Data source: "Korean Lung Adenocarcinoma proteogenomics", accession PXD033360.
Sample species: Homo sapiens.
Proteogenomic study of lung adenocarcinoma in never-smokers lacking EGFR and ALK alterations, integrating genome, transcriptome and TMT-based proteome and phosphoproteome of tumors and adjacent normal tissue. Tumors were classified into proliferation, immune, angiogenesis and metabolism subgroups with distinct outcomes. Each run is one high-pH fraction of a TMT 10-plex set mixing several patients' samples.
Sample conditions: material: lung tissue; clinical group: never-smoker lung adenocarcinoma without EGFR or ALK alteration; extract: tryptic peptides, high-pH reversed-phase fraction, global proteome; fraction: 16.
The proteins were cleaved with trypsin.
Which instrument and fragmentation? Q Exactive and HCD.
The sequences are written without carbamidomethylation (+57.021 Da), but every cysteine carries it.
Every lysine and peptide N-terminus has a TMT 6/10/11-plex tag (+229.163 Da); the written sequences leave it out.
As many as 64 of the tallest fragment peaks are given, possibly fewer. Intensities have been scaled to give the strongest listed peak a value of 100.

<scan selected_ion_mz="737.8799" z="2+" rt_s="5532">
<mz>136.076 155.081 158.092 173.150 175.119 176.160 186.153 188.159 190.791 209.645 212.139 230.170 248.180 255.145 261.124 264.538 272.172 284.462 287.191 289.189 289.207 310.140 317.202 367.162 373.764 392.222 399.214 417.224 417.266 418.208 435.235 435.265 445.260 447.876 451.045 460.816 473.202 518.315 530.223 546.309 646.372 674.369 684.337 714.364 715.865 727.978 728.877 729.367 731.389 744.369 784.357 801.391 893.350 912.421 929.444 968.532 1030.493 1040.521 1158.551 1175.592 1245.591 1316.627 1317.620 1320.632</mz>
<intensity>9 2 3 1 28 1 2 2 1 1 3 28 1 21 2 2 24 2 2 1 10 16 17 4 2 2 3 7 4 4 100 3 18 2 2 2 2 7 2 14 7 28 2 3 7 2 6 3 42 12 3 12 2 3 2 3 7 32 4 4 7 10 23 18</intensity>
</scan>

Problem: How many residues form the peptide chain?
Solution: 11 amino acid residues.

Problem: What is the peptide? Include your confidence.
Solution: SQTQGPPDYPR (near certain, 99%)

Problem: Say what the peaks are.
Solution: y1 (175.119); y2 (272.172); y3 (435.235); y6 (744.369); y7 (801.391); y8 (929.444); y9 (1030.493); y10 (1158.551); b1 (317.202); b2 (445.260); b3 (546.309); b4 (674.369); b5 (731.389); b8 (1040.521); y1-NH3 (158.092); y2-NH3 (255.145); y3-H2O (417.224); y3-NH3 (418.208); y7-NH3 (784.357); y8-NH3 (912.421); b5-NH3 (714.364); a1 (289.207); a2 (417.266); a3 (518.315); a4 (646.372); precursor-H2O^2 (728.877); precursor-NH3^2 (729.367); int(GP) (155.081); int(YP) (261.124); int(PPD) (310.140); int(GPPD) (367.162); int(PPDY) (473.202); imm Y (136.076); tag ion (230.170)

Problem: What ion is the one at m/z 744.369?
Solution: m/z 744.369 = y6; the last 6 residues (PPDYPR), charge 1+.

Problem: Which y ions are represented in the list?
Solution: y1, y2, y3, y6, y7, y8, y9 and y10.

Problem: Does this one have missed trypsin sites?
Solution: Count: 0.